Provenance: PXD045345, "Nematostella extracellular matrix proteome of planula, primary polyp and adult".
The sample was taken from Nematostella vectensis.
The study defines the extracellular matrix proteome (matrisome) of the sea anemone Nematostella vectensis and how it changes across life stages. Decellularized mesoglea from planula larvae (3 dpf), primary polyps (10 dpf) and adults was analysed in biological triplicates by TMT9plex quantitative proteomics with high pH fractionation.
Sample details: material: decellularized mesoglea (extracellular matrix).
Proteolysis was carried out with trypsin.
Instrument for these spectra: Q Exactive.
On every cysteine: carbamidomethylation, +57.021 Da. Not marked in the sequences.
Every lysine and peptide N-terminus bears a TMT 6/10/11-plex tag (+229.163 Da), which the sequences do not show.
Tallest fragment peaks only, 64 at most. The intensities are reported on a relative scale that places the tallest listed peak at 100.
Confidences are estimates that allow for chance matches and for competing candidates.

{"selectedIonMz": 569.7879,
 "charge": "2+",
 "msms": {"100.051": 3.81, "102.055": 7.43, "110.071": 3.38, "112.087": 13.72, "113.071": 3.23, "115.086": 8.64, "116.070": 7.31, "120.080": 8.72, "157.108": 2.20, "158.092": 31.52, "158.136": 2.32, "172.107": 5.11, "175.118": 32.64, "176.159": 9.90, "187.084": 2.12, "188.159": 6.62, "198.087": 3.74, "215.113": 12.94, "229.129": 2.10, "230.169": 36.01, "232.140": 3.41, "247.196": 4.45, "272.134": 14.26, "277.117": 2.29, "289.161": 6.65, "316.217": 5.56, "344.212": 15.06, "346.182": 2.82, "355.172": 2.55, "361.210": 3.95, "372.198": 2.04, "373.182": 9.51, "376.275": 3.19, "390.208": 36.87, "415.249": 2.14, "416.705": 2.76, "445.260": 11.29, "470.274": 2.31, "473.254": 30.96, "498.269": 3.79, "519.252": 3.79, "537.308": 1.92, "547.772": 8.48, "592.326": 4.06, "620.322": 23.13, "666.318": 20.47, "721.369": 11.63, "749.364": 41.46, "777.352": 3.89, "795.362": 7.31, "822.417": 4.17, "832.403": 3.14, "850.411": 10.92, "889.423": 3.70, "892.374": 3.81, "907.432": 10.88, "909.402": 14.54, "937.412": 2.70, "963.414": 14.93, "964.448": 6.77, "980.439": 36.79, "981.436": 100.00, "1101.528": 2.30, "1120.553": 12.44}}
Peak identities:
175.118,y1
232.140,y2
289.161,y3
390.208,y4
519.252,y5
666.318,y6
795.362,y7
344.212,b1
473.254,b2
620.322,b3
749.364,b4
850.411,b5
907.432,b6
964.448,b7
157.108,y1-H2O
158.092,y1-NH3
215.113,y2-NH3
272.134,y3-NH3
372.198,y4-H2O
373.182,y4-NH3
777.352,y7-H2O
832.403,b5-H2O
889.423,b6-H2O
316.217,a1
445.260,a2
592.326,a3
721.369,a4
822.417,a5
277.117,int EF
102.055,imm(E)
112.087,imm(R-NH3)
120.080,imm(F)
230.169,whole tag
Peptide candidates:
* NEFETGGR 99%
Theoretical neutral mass: 1137.5617 Da
Bonds covered: 7 of 7
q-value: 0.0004
Source protein: VWFA domain-containing protein (NEMVEDRAFT_v1g207953, A7S7E3)
Protein positions: 4523-4530
Order not fixed by the main ion series: none